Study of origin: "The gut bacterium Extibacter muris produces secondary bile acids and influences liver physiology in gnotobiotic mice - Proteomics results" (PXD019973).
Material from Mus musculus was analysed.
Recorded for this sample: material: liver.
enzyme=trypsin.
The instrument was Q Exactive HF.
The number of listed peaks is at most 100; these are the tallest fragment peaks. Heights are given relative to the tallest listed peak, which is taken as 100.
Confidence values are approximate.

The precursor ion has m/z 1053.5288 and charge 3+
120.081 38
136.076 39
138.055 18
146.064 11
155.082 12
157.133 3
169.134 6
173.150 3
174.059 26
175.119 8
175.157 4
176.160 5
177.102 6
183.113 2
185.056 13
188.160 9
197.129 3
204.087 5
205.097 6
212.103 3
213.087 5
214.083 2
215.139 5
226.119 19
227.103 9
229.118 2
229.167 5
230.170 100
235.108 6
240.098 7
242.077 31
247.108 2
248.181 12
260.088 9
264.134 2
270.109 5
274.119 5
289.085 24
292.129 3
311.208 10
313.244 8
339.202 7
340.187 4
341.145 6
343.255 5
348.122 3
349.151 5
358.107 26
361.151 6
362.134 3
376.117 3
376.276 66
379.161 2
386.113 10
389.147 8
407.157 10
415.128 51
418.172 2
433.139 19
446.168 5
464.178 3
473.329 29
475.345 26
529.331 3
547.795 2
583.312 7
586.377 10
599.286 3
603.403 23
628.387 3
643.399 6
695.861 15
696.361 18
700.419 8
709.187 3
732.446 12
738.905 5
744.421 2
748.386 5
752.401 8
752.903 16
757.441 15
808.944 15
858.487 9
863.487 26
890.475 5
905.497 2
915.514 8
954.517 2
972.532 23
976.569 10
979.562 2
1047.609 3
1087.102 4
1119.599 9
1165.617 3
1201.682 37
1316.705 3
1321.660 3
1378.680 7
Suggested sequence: [+42.0106]-MDSGFGSDFGGTGGGK[+229.1629]LDPGAIMEQVK[+229.1629]
Conf.: fairly high
Calculated mass: 3157.5466 Da
Matched intensity: 57%
Cleavages seen: 15 of 26
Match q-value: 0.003
Source protein: Mitochondrial import inner membrane translocase subunit Tim13 (Timm13, P62075)
Protein positions: 1-27
Organism: Mus musculus
Identified fragments: Imm-F (120.081); a_1 (146.064); b_1 (174.059); int(PGA) (226.119); intact tag (230.170); int(DSG-H2O) (242.077); int(DSG) (260.088); int(DPG) (270.109); int(SGF-H2O) (274.119); b_2 (289.085); int(SGF) (292.129); int(PGAI) (339.202); int(DPGA) (341.145); a_3 (348.122); int(SGFG) (349.151); b_3-H2O (358.107); b_3 (376.117); y_1 (376.276); int(MEQ) (389.147); int(DSGF) (407.157); b_4-H2O (415.128); b_4 (433.139); y_2 (475.345); int(GGGK[+229.1629]) (529.331); y_3-NH3 (586.377); int(PGAIME) (599.286); y_3 (603.403); int(GK[+229.1629]LD) (643.399); y_4 (732.446); y_5 (863.487); y_6 (976.569); y_15++ (979.562); y_7 (1047.609); y_18++ (1087.102); y_9 (1201.682); y_10 (1316.705)